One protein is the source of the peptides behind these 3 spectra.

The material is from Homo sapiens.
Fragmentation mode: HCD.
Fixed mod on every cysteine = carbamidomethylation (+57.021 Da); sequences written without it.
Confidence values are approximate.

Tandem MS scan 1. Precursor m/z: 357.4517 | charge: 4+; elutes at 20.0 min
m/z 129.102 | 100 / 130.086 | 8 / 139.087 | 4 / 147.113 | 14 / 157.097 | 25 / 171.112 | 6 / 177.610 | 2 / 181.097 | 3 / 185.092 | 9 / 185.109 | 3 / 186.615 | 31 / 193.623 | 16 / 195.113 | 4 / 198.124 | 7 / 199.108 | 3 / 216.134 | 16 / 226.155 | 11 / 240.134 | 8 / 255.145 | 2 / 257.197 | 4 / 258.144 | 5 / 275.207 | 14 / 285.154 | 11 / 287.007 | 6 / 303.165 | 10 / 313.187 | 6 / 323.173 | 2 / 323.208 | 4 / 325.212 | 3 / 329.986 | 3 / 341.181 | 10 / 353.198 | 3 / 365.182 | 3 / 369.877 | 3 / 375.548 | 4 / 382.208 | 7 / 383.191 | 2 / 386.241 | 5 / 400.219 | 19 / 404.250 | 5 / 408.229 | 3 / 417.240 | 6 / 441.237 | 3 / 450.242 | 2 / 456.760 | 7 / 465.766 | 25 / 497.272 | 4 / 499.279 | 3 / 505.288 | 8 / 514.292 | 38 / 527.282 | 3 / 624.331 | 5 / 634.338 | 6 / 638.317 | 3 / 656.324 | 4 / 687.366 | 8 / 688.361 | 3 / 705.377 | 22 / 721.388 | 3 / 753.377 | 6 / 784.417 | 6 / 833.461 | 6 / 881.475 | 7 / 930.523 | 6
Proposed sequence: SKSPPPKATEEKK - 99%
Interpreted peaks: {"y1-H2O": 129.102, "y9²⁺": 514.292, "y8²⁺": 465.766, "internal SP-CO": 157.097, "y6": 705.377, "b4": 400.219, "y3-H2O²⁺": 193.623, "b2": 216.134, "y1": 147.113, "y2": 275.207, "internal PK": 226.155, "b3-H2O": 285.154, "b3": 303.165, "internal SP": 185.092, "y6-H2O": 687.366, "y1-NH3": 130.086, "b5-H2O²⁺": 240.134, "y9-H2O²⁺": 505.288, "y8-H2O²⁺": 456.760, "b2-H2O": 198.124, "b4-H2O": 382.208, "y7²⁺": 417.240, "y8": 930.523, "y5": 634.338, "internal KSP": 313.187, "y3": 404.250, "internal PPKATE": 624.331, "y3-H2O": 386.241, "y4-H2O²⁺": 258.144, "internal PP": 195.113, "y10³⁺": 375.548, "internal PKATEE": 656.324, "b5": 497.272, "internal PPK": 323.208, "y2-H2O": 257.197, "b2-NH3": 199.108, "internal PKATE": 527.282, "b4-NH3": 383.191}

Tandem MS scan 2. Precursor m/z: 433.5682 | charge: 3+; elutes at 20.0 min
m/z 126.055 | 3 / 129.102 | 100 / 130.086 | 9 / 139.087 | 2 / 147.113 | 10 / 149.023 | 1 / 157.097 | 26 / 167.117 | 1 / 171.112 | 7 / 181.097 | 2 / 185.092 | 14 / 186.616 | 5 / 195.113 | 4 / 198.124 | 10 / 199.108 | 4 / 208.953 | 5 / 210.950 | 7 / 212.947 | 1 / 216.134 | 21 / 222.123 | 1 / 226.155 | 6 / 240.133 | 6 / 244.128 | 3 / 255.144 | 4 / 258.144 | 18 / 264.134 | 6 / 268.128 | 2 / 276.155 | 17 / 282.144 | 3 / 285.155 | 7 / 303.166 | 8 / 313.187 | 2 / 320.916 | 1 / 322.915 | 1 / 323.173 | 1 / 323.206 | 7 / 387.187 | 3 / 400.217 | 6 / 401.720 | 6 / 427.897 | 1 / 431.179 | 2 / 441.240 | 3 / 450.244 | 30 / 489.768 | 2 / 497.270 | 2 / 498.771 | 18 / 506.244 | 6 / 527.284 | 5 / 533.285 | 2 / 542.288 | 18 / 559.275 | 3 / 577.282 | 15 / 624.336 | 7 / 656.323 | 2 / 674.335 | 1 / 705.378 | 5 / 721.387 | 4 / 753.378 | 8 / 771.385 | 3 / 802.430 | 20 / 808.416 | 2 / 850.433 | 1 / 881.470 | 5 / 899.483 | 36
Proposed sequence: SKSPPPKATEEK - 99%
Interpreted peaks: {"y1-H2O": 129.102, "y8": 899.483, "y8²⁺": 450.244, "internal SP-CO": 157.097, "b2": 216.134, "y7": 802.430, "y2-H2O": 258.144, "y9²⁺": 498.771, "y10²⁺": 542.288, "y2": 276.155, "y5": 577.282, "internal SP": 185.092, "b2-H2O": 198.124, "y1": 147.113, "y1-NH3": 130.086, "b3": 303.166, "internal PPK": 323.206, "internal PPKATE": 624.336, "b3-H2O": 285.155, "internal PK": 226.155, "y7²⁺": 401.720, "internal SPP-H2O": 264.134, "y4": 506.244, "b5-H2O²⁺": 240.133, "b4": 400.217, "y6": 705.378, "y8-H2O": 881.470, "internal PKATE": 527.284, "b2-NH3": 199.108, "internal PP": 195.113, "y3-H2O": 387.187, "y5-H2O": 559.275, "y8-H2O²⁺": 441.240, "internal SPP": 282.144, "y10-H2O²⁺": 533.285, "internal PKATEE": 656.323, "y9-H2O²⁺": 489.768, "internal ATEE": 431.179, "b5": 497.270, "internal KSP": 313.187, "internal PP-CO": 167.117, "parent-NH3³⁺": 427.897}

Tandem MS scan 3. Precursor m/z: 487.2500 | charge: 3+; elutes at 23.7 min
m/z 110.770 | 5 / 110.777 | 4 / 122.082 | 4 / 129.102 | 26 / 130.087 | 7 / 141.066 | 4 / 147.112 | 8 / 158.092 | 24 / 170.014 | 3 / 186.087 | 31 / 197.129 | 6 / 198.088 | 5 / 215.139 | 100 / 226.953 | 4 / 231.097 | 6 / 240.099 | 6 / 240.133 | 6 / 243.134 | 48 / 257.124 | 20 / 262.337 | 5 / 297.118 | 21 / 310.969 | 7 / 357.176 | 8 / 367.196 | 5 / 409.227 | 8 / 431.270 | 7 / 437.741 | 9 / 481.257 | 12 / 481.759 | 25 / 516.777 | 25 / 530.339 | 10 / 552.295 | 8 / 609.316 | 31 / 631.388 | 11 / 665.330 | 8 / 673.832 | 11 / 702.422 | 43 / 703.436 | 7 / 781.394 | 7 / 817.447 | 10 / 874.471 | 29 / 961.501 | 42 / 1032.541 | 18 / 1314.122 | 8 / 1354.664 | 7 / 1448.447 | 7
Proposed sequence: LENAASGDATVRQK - 90%
Interpreted peaks: {"a2": 215.139, "b2": 243.134, "y6": 702.422, "y9": 961.501, "y12²⁺": 609.316, "internal NA": 186.087, "y8": 874.471, "y1-H2O": 129.102, "y10²⁺": 516.777, "internal NA-CO": 158.092, "internal NAA": 257.124, "y10": 1032.541, "y9²⁺": 481.257, "y13²⁺": 673.832, "y5": 631.388, "y4": 530.339, "y7": 817.447, "y8²⁺": 437.741, "y13-NH3²⁺": 665.330, "y1": 147.112, "b3": 357.176, "y7²⁺": 409.227, "y11²⁺": 552.295, "y3": 431.270, "y1-NH3": 130.087}

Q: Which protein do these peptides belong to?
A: Regulation of nuclear pre-mRNA domain-containing protein 1B (RPRD1B, Q9NQG5).

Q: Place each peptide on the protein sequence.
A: SKSPPPKATEEK (132-143), SKSPPPKATEEKK (132-144), LENAASGDATVRQK (187-200).

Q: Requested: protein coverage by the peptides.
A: 27/326 residues (8%).